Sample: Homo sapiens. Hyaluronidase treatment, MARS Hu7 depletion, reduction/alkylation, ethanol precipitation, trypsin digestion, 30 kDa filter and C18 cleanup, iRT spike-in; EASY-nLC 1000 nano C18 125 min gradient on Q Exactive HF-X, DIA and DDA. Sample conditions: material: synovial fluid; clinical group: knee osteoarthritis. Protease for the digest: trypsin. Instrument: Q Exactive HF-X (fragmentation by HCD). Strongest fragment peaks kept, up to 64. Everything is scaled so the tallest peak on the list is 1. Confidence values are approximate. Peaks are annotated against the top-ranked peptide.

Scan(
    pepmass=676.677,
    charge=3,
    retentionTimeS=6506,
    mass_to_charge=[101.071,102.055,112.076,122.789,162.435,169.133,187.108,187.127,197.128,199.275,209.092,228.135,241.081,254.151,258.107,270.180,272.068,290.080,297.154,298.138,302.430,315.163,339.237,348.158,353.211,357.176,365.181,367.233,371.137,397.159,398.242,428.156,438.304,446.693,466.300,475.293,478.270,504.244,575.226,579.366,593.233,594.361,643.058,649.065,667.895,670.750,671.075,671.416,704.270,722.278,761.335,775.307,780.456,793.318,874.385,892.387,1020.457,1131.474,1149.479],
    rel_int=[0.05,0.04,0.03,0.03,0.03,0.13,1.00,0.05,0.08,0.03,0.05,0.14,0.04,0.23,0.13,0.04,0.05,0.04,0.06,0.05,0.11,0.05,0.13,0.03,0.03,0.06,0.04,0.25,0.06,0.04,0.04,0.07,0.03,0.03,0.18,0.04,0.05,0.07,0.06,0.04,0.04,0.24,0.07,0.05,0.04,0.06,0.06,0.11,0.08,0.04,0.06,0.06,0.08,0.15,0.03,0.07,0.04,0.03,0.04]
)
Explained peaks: 101.071 (immonium Q), 102.055 (a1+), 169.133 (int VP-CO), 187.108 (y2+), 197.128 (int VP), 228.135 (int VQ), 254.151 (int PVG), 258.107 (int QE), 270.180 (int VGL), 272.068 (b2-H2O+), 290.080 (b2+), 297.154 (y3-H2O+), 298.138 (y3-NH3+), 315.163 (y3+), 357.176 (int VQE), 367.233 (int PVGL), 371.137 (b3-H2O+), 398.242 (int GLVQ), 428.156 (b4-H2O+), 466.300 (int PVGLV), 575.226 (b5-H2O+), 593.233 (b5+), 594.361 (int PVGLVQ), 704.270 (b6-H2O+), 722.278 (b6+), 775.307 (b7-H2O+), 780.456 (y8+), 793.318 (b7+), 874.385 (b8-H2O+), 892.387 (b8+), 1020.457 (b9+), 1131.474 (b10-H2O+), 1149.479 (b10+)
Top candidate: EC(cam)VGFEAVQEVPVGLVQPA
Match probability: 99%
Modifications: carbamidomethylation on C2
Formula: C90H142N22O29S
Monoisotopic mass: 2027.0034 Da
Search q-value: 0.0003
Neutral mass: 2027.009 Da
Termini: one end was not made by the enzyme
Order taken from the database: E1-C2, V3-F5, P12-V16, P18-A19